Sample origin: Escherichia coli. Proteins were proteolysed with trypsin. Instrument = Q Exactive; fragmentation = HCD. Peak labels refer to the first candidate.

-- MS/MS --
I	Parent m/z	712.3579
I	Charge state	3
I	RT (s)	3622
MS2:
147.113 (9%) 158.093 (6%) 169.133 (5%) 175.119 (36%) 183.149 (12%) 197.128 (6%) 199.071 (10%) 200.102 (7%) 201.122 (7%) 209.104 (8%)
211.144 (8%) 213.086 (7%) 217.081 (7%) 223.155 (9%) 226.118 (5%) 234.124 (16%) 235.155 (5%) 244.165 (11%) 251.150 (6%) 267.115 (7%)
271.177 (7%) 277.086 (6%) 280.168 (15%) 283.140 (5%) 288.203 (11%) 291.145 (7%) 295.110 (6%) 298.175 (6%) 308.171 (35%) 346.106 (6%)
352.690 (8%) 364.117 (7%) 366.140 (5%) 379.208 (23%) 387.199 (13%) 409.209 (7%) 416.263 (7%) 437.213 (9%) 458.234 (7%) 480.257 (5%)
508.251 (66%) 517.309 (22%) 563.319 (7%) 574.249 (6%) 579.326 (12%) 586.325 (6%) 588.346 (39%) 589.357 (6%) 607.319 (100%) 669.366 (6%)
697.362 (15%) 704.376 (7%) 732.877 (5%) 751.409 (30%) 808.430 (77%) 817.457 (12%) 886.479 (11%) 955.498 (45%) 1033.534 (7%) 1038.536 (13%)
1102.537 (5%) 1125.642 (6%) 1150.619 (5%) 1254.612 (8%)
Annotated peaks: 607.319: b(5), 808.430: y(7), 508.251: b(4), 955.498: y(8), 588.346: y(5), 175.119: y(1), 308.171: b(2), 751.409: y(6), 379.208: b(3), 517.309: y(4), 280.168: int. PLS-H2O, 1038.536: y(9)-CH4SO, 817.457: b(7), 579.326: a(5), 183.149: int. PL-CO, 886.479: b(8)-H2O, 288.203: y(2), 199.071: int. SE-H2O, 437.213: int. HAEV, 352.690: b(6)(2+), 211.144: int. PL, 209.104: int. HA, 1254.612: y(11)-CH4SO, 364.117: int. SEM(ox), 267.115: int. M(ox)F-CO, 1033.534: b(9), 217.081: int. SE, 416.263: y(3), 271.177: y(2)-NH3, 201.122: int. LS, 704.376: b(6), 298.175: int. PLS, 346.106: int. SEM(ox)-H2O, 295.110: int. M(ox)F, 277.086: int. EM(ox), 197.128: int. VP, 158.093: y(1)-NH3, 1102.537: y(9), 169.133: int. VP-CO, 480.257: a(4)
Top hit: (cam)-IHAEVPLSEM(ox)FGYATQLR [0.65]; IH(cam)AEVPLSEM(ox)FGYATQLR [0.05]
The doubt is over which residue is modified.
Observed mass: 2134.052 Da